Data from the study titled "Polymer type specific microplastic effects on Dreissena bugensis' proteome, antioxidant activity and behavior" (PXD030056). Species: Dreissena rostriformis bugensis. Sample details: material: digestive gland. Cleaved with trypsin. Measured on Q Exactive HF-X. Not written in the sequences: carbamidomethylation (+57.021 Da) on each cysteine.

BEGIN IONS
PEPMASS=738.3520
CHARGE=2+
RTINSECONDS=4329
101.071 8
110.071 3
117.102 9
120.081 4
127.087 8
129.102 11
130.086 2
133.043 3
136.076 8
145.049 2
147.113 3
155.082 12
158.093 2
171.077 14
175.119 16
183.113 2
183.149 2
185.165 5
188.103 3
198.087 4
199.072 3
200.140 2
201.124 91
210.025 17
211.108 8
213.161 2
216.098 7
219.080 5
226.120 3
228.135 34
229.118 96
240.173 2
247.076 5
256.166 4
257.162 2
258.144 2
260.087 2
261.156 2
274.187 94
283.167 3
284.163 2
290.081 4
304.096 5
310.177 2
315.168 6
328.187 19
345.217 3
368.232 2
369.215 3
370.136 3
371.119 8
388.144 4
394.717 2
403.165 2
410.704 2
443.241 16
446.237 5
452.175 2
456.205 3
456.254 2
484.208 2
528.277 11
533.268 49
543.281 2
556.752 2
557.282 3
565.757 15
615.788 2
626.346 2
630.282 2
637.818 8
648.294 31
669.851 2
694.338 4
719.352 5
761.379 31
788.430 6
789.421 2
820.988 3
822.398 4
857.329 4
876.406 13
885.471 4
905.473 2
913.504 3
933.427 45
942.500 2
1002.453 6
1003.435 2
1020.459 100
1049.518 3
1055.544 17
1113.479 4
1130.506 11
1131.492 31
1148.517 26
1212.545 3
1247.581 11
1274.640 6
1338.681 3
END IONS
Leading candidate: DIVQSGDIDSGDVR
Assignment confidence: confident
Theoretical neutral mass: 1474.6900 Da
Backbone bonds with an ion: 11 of 13
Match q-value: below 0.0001
Measured neutral mass: 1474.689 Da
Order taken from the database: D1-I2, G11-D12
Peaks accounted for: 175.119 -> y_1, 274.187 -> y_2, 446.237 -> y_4, 533.268 -> y_5, 648.294 -> y_6, 761.379 -> y_7, 876.406 -> y_8, 933.427 -> y_9, 1020.459 -> y_10, 1148.517 -> y_11, 1247.581 -> y_12, 229.118 -> b_2, 328.187 -> b_3, 543.281 -> b_5, 158.093 -> y_1-NH3, 257.162 -> y_2-NH3, 630.282 -> y_6-H2O, 1002.453 -> y_10-H2O, 1003.435 -> y_10-NH3, 1130.506 -> y_11-H2O, 1131.492 -> y_11-NH3, 565.757 -> y_11-H2O++, 615.788 -> y_12-NH3++, 211.108 -> b_2-H2O, 310.177 -> b_3-H2O, 201.124 -> a_2, 185.165 -> int(IV-CO), 188.103 -> int(QS-CO), 198.087 -> int(QS-H2O), 200.140 -> int(VQ-CO), 213.161 -> int(IV), 216.098 -> int(QS), 228.135 -> int(VQ), 260.087 -> int(SGD), 315.168 -> int(VQS), 388.144 -> int(QSGD), 101.071 -> imm. Q
Further peaks fit a co-eluting peptide: DMGACEIYPQNIQHNPNGR (3+), giving 247.076 -> b_2, 304.096 -> b_3, 557.282 -> y_5, 694.338 -> y_6, 822.398 -> y_7, 1049.518 -> y_9, 1274.640 -> y_11